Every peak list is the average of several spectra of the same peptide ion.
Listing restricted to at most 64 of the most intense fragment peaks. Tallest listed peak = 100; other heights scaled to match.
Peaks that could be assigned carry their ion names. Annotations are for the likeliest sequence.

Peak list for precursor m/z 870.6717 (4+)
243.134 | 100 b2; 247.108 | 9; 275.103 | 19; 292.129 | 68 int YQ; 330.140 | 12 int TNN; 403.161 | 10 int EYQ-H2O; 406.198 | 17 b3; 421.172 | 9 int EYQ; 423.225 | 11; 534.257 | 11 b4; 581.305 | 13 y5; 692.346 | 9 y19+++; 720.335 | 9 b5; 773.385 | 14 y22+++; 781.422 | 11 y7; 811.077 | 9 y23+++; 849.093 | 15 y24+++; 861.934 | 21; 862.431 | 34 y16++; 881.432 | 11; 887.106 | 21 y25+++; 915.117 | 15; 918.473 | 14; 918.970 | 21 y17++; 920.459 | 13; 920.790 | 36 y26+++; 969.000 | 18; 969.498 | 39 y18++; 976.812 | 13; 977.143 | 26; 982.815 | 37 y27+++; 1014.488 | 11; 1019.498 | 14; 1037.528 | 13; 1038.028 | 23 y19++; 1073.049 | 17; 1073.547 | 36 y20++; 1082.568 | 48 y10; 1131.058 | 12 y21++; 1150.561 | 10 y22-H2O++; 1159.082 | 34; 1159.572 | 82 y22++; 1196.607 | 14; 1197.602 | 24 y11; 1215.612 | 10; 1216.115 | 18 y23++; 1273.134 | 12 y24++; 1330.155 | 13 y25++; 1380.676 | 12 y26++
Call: LEYQWTNNIGDAHTIGTRPDN(deam)GMLSLGVSYR (0.98)
Modifications: deamidation on N21
Chemical formula: C151H231N43O50S
Theoretical neutral mass: 3478.6576 Da
Intensity explained: 74%
Cleavages seen: 18 of 30
Source protein: Outer membrane protein A (ompA, P0A910)
Protein positions: 160-190
Species: Escherichia coli
Order not fixed by the main ion series: L1-E2, G16-D20, G22-L24, S25-L26, G27-R31

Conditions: Species sampled: Escherichia coli. Fragmentation = HCD.